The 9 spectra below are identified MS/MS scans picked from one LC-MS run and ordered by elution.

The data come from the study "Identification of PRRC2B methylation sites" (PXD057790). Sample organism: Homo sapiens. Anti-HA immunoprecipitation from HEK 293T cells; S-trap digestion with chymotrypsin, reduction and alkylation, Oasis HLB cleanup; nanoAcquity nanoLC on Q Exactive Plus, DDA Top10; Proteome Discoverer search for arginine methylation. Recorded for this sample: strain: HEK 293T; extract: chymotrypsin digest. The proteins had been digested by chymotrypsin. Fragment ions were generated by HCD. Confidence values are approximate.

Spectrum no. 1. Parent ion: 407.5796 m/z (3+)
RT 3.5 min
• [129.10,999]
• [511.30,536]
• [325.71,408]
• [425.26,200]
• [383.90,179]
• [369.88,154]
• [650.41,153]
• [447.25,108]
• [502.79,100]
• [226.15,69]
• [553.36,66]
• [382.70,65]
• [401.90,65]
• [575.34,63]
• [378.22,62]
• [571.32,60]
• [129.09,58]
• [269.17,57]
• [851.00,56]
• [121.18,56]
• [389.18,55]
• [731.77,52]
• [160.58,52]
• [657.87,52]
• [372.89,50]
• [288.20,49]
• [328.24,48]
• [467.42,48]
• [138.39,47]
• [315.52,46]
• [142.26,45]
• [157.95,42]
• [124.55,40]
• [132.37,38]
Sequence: AKKNEPKHRL 99%
Fragment annotation: y8++ 511.30, y5++ 325.71, y3+ 425.26, y9+++ 383.90, y5+ 650.41, y7++ 447.25, y8-NH3++ 502.79, internal PK 226.15, y4+ 553.36, precursor-NH3+++ 401.90, y9++ 575.34, b5+ 571.32, y2+ 288.20

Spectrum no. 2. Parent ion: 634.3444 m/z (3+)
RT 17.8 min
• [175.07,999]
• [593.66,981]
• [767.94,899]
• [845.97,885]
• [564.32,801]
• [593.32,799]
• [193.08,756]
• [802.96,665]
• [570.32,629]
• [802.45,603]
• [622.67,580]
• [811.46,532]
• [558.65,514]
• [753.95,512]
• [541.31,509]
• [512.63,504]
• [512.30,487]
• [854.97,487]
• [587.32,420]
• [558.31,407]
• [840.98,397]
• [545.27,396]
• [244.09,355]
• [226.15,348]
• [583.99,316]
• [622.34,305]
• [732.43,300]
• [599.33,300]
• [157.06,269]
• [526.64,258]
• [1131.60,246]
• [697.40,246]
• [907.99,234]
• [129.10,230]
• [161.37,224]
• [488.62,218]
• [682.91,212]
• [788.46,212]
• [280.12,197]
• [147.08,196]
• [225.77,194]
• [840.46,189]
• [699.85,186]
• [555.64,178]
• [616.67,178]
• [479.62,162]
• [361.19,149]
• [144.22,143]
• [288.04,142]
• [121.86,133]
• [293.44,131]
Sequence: REGTTPKPKRAAVAASSSS 85%; else KKHRRARDRSRSSSSS 5%
Fragment annotation, assuming the first: y2-H2O+ 175.07, b15++ 767.94, b17-H2O++ 845.97, y2+ 193.08, b16-NH3++ 802.96, b16-H2O++ 802.45, b16++ 811.46, b17++ 854.97, b5+ 545.27, b14++ 732.43, y12+ 1131.60, y3+ 280.12

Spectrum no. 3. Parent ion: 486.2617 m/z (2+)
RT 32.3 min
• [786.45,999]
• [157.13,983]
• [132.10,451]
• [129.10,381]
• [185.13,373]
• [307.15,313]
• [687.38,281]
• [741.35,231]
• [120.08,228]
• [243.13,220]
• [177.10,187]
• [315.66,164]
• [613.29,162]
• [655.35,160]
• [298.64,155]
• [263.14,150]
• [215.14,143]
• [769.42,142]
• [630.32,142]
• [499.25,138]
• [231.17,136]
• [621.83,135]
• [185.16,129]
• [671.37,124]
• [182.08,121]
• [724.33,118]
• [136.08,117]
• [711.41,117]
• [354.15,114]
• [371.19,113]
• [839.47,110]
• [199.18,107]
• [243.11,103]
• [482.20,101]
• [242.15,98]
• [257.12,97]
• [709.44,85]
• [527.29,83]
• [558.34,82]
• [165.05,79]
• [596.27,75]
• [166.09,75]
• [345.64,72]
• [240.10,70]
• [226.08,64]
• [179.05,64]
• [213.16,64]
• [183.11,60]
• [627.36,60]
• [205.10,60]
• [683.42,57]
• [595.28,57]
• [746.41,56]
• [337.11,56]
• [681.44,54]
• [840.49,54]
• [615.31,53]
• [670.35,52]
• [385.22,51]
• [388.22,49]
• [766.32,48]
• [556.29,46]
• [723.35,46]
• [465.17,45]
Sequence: LEQQNQVL 95%
Fragment annotation: y1+ 132.10, b6+ 741.35, b2+ 243.13, b5+ 613.29, a2+ 215.14, b4+ 499.25, y2+ 231.17, b6-NH3+ 724.33, b3+ 371.19, b5-NH3+ 596.27, y2-H2O+ 213.16, b5-H2O+ 595.28, b6-H2O+ 723.35

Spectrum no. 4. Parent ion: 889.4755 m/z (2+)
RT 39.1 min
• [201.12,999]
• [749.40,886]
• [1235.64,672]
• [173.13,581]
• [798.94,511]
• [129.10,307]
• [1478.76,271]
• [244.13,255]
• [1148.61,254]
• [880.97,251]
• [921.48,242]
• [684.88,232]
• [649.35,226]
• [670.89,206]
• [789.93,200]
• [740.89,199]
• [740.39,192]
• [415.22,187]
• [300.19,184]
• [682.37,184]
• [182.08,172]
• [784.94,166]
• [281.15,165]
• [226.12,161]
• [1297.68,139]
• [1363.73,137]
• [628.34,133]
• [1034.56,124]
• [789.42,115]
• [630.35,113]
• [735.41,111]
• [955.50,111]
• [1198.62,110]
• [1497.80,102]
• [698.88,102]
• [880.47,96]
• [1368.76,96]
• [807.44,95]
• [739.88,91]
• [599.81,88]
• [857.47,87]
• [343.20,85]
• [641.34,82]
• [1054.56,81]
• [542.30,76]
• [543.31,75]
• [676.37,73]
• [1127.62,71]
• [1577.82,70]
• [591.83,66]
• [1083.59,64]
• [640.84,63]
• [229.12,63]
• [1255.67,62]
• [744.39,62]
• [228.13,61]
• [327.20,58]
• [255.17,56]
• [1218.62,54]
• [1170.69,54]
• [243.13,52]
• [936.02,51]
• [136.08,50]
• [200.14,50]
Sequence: SLVDKSNINRQLEVY 90%
Fragment annotation: b2+ 201.12, b13++ 749.40, y10+ 1235.64, a2+ 173.13, b14++ 798.94, y12+ 1478.76, internal DK 244.13, y9+ 1148.61, precursor-NH3++ 880.97, y7+ 921.48, b12++ 684.88, y13++ 13C 789.93, b13-NH3++ 740.89, b13-H2O++ 740.39, b4+ 415.22, b3+ 300.19, y11++ 682.37, y1+ 182.08, y2+ 281.15, y11+ 1363.73, b11++ 628.34, y8+ 1034.56, y13++ 789.42, b6+ 630.35, b13+ 1497.80, precursor-H2O++ 880.47, b12+ 1368.76, y6+ 807.44, y12++ 739.88, b8+ 857.47, internal VDK 343.20, b5+ 543.31, b12-NH3++ 676.37, b10+ 1127.62, y13+ 1577.82, internal EV 229.12, b11+ 1255.67, b7+ 744.39, internal NI 228.13, y10-NH3+ 1218.62, internal LE 243.13, immonium Y 136.08, internal NI-CO 200.14

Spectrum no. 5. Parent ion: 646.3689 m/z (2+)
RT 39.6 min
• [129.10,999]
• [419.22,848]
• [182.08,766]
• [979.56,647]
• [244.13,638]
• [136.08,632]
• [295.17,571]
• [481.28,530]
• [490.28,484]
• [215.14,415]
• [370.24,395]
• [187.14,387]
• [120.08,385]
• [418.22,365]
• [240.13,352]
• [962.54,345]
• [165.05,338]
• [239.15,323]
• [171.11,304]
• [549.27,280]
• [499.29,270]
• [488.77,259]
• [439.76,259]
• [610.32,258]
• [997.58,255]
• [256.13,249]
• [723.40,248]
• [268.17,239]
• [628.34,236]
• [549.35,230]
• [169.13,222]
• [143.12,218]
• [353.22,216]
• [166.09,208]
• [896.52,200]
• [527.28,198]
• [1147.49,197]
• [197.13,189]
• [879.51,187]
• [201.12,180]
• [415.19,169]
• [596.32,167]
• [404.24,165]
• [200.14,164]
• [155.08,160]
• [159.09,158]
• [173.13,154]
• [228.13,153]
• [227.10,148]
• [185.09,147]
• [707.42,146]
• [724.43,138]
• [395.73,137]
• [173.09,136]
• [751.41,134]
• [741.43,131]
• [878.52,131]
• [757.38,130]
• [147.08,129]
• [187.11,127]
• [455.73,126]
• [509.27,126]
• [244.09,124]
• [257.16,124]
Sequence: QKLPVGTTATLY 95%
Fragment annotation: y1+ 182.08, b10-H2O+ 979.56, immonium Y 136.08, y2+ 295.17, b10-H2O++ 490.28, b3+ 370.24, b2-NH3+ 240.13, b2-H2O+ 239.15, b10++ 499.29, b9-H2O++ 439.76, b10+ 997.58, b3-NH3+ 353.22, b9+ 896.52, internal PVGTTA 527.28, b9-NH3+ 879.51, b8-H2O++ 404.24, b7-NH3+ 707.42, b7+ 724.43, b9-H2O+ 878.52, b2+ 257.16

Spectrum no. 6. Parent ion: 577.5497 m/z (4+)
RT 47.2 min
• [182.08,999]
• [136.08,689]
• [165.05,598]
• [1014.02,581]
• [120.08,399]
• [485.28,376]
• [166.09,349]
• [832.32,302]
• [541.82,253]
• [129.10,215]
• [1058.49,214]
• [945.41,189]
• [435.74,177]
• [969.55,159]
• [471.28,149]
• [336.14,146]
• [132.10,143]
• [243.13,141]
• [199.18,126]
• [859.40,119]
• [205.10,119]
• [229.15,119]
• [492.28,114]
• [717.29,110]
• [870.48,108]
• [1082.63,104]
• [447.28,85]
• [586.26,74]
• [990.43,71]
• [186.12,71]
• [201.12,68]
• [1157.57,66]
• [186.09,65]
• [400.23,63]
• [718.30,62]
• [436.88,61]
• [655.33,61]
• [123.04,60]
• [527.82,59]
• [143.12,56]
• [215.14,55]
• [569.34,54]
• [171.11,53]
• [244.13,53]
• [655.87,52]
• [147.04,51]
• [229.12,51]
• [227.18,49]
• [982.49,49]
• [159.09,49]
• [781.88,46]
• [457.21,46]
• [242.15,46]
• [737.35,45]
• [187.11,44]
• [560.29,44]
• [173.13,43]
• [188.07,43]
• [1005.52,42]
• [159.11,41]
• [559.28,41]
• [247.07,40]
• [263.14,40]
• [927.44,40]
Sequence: TKARDINAVLIDMERQGDVY 90%
Fragment annotation: y1+ 182.08, immonium Y 136.08, b18++ 1014.02, b9++ 485.28, b10++ 541.82, b8++ 435.74, b9+ 969.55, internal LI-CO 199.18, b8+ 870.48, b10+ 1082.63, internal DI-CO 201.12, internal NA 186.09, b7++ 400.23, internal AV-CO 143.12, internal AV 171.11, b12++ 655.87, internal DI 229.12, internal LI 227.18, internal RQGD 457.21, y6+ 737.35, b18-NH3++ 1005.52, internal DM 247.07, y2-H2O+ 263.14

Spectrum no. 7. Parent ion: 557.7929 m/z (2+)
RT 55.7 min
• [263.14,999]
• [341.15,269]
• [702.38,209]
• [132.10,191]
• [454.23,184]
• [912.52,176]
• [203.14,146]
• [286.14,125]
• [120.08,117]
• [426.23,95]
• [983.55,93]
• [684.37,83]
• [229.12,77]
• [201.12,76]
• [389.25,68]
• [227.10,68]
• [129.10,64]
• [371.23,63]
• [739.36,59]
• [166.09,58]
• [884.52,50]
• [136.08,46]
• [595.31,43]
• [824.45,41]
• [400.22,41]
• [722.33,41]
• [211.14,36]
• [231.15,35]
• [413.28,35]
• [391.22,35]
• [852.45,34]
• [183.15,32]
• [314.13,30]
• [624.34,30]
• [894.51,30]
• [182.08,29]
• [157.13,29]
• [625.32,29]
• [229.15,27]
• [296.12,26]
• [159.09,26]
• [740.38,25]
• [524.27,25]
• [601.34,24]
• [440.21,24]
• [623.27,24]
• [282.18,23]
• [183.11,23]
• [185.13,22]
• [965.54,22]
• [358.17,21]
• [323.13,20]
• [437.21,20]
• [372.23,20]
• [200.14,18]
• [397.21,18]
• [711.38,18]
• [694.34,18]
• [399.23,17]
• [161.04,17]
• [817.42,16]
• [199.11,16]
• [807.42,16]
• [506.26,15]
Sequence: VEGLPENIPF 98%
Fragment annotation: y2+ 263.14, internal PEN 341.15, internal LPEN 454.23, b3+ 286.14, immonium F 120.08, b2+ 229.12, a2+ 201.12, b7+ 739.36, y1+ 166.09, a8+ 824.45, b7-NH3+ 722.33, b8+ 852.45, b6+ 625.32, internal PEN-H2O 323.13, internal EGLP 397.21, b4+ 399.23

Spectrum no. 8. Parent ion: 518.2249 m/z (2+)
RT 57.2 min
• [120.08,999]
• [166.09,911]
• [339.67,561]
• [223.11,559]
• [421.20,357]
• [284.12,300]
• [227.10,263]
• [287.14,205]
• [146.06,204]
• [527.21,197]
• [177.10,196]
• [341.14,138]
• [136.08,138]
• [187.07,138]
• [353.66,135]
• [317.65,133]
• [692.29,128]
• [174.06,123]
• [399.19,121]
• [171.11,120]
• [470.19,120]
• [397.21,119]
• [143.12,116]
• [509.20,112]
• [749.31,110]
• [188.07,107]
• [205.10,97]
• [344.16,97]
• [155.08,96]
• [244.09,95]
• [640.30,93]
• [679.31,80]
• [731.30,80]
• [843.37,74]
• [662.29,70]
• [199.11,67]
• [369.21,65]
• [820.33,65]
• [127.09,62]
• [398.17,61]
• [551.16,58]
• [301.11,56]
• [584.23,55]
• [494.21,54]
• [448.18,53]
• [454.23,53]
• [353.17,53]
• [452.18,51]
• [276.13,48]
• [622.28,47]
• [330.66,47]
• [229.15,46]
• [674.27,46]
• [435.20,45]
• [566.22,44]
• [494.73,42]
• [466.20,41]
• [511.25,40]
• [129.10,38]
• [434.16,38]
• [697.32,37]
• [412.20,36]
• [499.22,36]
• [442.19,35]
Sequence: [Acetyl]-MLGPEGGEGF 90%
Fragment annotation: immonium F 120.08, y1+ 166.09, y2+ 223.11, internal GPE 284.12, internal PE 227.10, b2+ 287.14, a1+ 146.06, internal PEGGEG 527.21, internal GPEG 341.14, internal EG 187.07, y7+ 692.29, b1+ 174.06, internal LG 171.11, internal PEGGE 470.19, internal LGPE 397.21, internal LG-CO 143.12, y8+ 749.31, y2-H2O+ 205.10, b3+ 344.16, internal GP 155.08, internal EGG 244.09, y8-H2O+ 731.30, internal PE-CO 199.11, internal GP-CO 127.09, internal GGEG 301.11, y5-H2O+ 448.18, y7-H2O+ 674.27

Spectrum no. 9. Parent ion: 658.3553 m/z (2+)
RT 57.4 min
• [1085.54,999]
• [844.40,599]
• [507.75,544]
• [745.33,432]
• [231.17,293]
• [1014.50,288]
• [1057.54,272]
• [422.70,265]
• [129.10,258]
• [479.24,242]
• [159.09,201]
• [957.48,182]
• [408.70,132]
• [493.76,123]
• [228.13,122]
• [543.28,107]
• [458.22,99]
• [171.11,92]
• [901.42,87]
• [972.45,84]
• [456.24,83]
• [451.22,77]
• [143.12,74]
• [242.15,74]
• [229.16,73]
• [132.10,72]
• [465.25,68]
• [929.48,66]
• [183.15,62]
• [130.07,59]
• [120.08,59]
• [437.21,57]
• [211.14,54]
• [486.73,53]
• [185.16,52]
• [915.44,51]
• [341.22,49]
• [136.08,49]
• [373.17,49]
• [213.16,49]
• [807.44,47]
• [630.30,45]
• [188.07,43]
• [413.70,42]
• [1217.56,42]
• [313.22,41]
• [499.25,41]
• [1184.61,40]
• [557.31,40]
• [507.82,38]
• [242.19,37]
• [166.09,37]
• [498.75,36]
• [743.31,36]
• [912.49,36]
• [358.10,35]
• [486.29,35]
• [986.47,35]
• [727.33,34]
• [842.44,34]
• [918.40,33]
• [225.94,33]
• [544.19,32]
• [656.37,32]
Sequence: C[Carbamidomethyl]REALDVLGAVL 98%
Fragment annotation: b10+ 1085.54, b7+ 844.40, b9++ 507.75, b6+ 745.33, y2+ 231.17, b9+ 1014.50, a10+ 1057.54, b7++ 422.70, b8++ 479.24, b8+ 957.48, internal GAV 228.13, b10++ 543.28, internal LG 171.11, internal LG-CO 143.12, internal LGA 242.15, y1+ 132.10, a8+ 929.48, y4-H2O+ 341.22, b6++ 373.17, y2-H2O+ 213.16, b5+ 630.30, b7-H2O++ 413.70, b9-H2O++ 13C 499.25, b11+ 1184.61, b9-H2O++ 498.75, b6-H2O+ 727.33